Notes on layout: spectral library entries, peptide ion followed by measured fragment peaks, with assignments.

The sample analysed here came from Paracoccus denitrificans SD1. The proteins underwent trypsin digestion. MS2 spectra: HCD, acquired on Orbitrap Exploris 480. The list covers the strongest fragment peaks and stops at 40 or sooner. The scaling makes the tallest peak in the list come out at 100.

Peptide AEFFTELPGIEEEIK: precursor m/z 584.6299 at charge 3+
129.102/9 (y1-18)
130.086/8 (y1-17)
136.076/7
147.113/17 (y1)
155.082/26 (internal PG)
173.092/30 (a2)
175.119/7
201.087/31 (b2)
231.097/9 (internal TE)
231.113/9 (internal FT-18)
249.123/11 (internal FT)
260.197/19 (y2)
267.149/14 (internal FF-28)
268.166/7 (internal LPG)
277.118/8 (internal EF)
295.143/11 (internal FF)
348.155/16 (b3)
360.154/10
378.177/15
396.192/9 (internal FFT)
397.209/11 (internal ELPG)
413.168/8
413.226/12
457.745/100 (y8^2)
507.223/11
518.281/12 (y4)
526.247/8 (internal PGIEE)
526.312/8
560.235/8
568.280/8 (a5)
578.258/10 (b5-18)
596.272/7 (b5)
647.324/24 (y5)
655.293/22 (internal PGIEEE)
707.299/12 (b6-18)
725.316/9 (b6)
760.407/10 (y6)
768.379/10
817.430/50 (y7)
914.483/98 (y8)
Reliability: near certain

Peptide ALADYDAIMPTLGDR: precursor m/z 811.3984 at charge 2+
136.076/12 (imm Y)
157.134/50 (a2)
175.119/21 (y1)
185.128/65 (b2)
187.071/5 (internal AD)
256.165/16 (b3)
258.109/4
279.097/10 (internal DY)
300.155/11 (internal LAD)
303.170/4
347.167/11 (y3)
350.134/17 (internal ADY)
371.192/27 (b4)
394.124/6 (internal DYD)
421.171/8
435.224/4
460.250/4 (y4)
463.220/6 (internal LADY)
465.161/18 (internal ADYD)
489.234/4
506.262/8 (a5)
534.257/7 (b5)
536.198/12
578.245/6
604.263/4
607.236/5
631.273/7 (b6-18)
641.326/5 (y6-17)
649.283/15 (b6)
658.352/100 (y6)
702.310/4 (b7-18)
720.319/13 (b7)
789.391/100 (y7)
833.405/5 (b8)
902.475/58 (y8)
973.513/50 (y9)
1088.539/60 (y10)
1251.605/29 (y11)
1366.632/26 (y12)
1437.671/20 (y13)
Reliability: near certain

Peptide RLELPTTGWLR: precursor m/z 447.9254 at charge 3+
110.072/16
120.081/11
136.076/58
149.024/5
159.092/10 (imm W)
166.087/6
171.113/6
175.119/27 (y1)
249.160/17
270.192/6 (b2)
271.174/6 (y2-17)
288.203/12 (y2)
308.172/5
332.710/9
360.028/7
361.026/14
362.027/21
371.239/8 (a3)
383.234/10
385.256/10
399.235/68 (b3)
435.919/25
438.268/5
441.922/19 (precursor-18^3)
474.282/18 (y3)
484.324/25 (a4)
512.319/100 (b4)
531.304/51 (y4)
532.315/16
555.361/10
588.871/8
632.351/40 (y5)
692.407/13 (b6-18)
697.377/15
710.418/6 (b6)
733.399/17 (y6)
743.383/18
755.475/9
756.479/13
812.443/10 (y7-18)
Reliability: near certain

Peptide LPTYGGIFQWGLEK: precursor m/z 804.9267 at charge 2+
120.081/43 (imm F)
129.102/24 (y1-18)
136.076/31 (imm Y)
143.118/15 (internal GI-28)
147.113/22 (y1)
159.091/16 (imm W)
171.113/36 (internal GI)
175.119/29
181.097/16 (internal PT-18)
183.149/44 (a2)
199.108/42 (internal PT)
200.103/47
211.144/36 (b2)
233.164/21
237.123/23 (internal TY-28)
265.118/15 (internal TY)
299.172/17
312.193/24 (b3)
344.159/17
346.183/19
446.262/35 (y4)
459.267/19
481.240/18
632.340/39 (y5)
748.383/58 (y13^2)
760.393/15 (y6)
772.431/41
885.517/39
907.466/54 (y7)
1013.575/85
1077.580/35 (y9)
1085.531/15
1098.564/19
1112.644/62
1134.595/93 (y10)
1162.551/21
1183.678/34
1297.686/100
1298.669/34
1398.709/53 (y12)
Reliability: near certain